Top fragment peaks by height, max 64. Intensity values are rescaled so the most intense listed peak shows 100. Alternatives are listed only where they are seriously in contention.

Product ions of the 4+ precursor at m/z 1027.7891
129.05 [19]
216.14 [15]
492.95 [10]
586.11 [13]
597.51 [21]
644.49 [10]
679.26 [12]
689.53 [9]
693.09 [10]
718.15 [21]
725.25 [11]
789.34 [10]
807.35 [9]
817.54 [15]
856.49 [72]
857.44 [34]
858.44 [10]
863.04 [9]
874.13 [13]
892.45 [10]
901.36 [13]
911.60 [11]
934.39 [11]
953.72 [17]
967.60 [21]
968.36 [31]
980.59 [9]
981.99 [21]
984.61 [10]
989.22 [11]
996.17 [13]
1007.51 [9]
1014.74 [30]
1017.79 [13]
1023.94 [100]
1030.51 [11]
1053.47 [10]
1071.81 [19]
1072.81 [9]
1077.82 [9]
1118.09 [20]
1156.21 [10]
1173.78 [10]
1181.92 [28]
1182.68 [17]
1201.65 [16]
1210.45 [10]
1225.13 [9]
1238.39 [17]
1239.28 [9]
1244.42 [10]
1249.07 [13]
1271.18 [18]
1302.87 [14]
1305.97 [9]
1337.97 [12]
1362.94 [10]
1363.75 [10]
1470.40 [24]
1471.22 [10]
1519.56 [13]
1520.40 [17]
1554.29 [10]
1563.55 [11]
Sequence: KLHEEEIQE[+57.0215]LQAQIQEQHVQIDVDVSKPDLTAALR
Reliability: less likely
Alternative assignments: KLH[+57.0215]EEEIQELQAQIQEQHVQIDVDVSKPDLTAALR (less likely); KLHE[+57.0215]EEIQELQAQIQEQHVQIDVDVSKPDLTAALR (less likely); KLHEE[+57.0215]EIQELQAQIQEQHVQIDVDVSKPDLTAALR (less likely)
Measured neutral mass: 4107.127 Da
Identified fragments (top candidate): 644.49 (y6) | 856.49 (y8) | 984.61 (y9) | 492.95 (y9 2+) | 1071.81 (y10) | 586.11 (y11 2+) | 693.09 (y13 2+) | 989.22 (y18 2+) | 1118.09 (y20 2+) | 1181.92 (y21 2+) | 1238.39 (y22 2+) | 1337.97 (y24 2+) | 892.45 (y24 3+) | 1007.51 (b8) | 597.51 (b9 2+) | 718.15 (b11 2+) | 817.54 (b13 2+) | 874.13 (b14 2+) | 1249.07 (b20 2+) | 1362.94 (b22 2+) | 1519.56 (b25 2+) | 967.60 (y9-NH3) | 1053.47 (y19 2+ or y10-H2O) | 857.44 (y8 M+1) | 1072.81 (y10 M+1)

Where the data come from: Sample from Homo sapiens. Conditions of this sample: strain: HEK293T; material: cells; treatment: biotin; extract: streptavidin pull-down of biotinylated proteins. The enzyme used for digestion was trypsin. The spectra come from Orbitrap Fusion, and fragmentation was by HCD. Fragment m/z values are accurate only to about 0.5.